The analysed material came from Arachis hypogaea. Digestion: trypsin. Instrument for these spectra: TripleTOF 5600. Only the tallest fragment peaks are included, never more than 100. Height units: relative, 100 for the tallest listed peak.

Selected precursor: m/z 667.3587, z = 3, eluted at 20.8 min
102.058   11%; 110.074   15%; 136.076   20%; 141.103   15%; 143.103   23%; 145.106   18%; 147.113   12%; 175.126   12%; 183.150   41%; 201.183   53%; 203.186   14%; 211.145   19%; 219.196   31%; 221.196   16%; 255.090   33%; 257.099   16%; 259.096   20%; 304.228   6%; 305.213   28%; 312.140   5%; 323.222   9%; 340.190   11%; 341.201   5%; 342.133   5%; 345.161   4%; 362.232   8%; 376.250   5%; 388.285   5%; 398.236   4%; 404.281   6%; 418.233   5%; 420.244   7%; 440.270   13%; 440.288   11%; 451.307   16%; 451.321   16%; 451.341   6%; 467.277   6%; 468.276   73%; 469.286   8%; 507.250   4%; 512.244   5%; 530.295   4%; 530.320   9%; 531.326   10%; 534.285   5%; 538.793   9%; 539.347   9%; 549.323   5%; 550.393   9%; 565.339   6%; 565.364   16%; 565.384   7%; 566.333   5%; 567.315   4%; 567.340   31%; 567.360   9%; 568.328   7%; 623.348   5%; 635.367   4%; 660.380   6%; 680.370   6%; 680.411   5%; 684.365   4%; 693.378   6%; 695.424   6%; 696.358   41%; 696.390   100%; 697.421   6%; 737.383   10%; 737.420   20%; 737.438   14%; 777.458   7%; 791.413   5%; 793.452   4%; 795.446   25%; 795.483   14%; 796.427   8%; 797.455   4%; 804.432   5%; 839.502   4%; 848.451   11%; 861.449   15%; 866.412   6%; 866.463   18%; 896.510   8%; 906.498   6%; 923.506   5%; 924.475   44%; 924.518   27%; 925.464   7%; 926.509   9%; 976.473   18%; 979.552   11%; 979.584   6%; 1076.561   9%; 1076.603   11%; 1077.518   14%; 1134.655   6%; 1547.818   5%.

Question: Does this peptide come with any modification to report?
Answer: Yes, it carries an iTRAQ 8-plex tag on the N-terminus and an iTRAQ 8-plex tag on K12.

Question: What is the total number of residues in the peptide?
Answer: Length: 12 residues.

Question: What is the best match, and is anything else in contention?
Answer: [iTRAQ8plex]-YVEVEPLEGDNK[iTRAQ8plex] - 0.99

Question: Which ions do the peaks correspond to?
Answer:
451.321 y1+
565.364 y2+
737.420 y4+
866.463 y5+
979.552 y6+
1076.603 y7+
538.793 y7++
468.276 b1+
567.340 b2+
696.390 b3+
795.446 b4+
924.518 b5+
1134.655 b7+
848.451 y5-H2O+
530.295 y7-NH3++
777.458 b4-H2O+
906.498 b5-H2O+
440.288 a1+
539.347 a2+
896.510 a5+
340.190 internal EPL
136.076 imm Y
305.213 intact tag

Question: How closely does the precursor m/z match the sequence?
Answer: Against the calculated m/z of 667.3647, the error is -9.0 ppm.

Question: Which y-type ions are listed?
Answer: y1, y2, y4, y5, y6 and y7.

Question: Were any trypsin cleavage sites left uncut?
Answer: Missed sites: 0.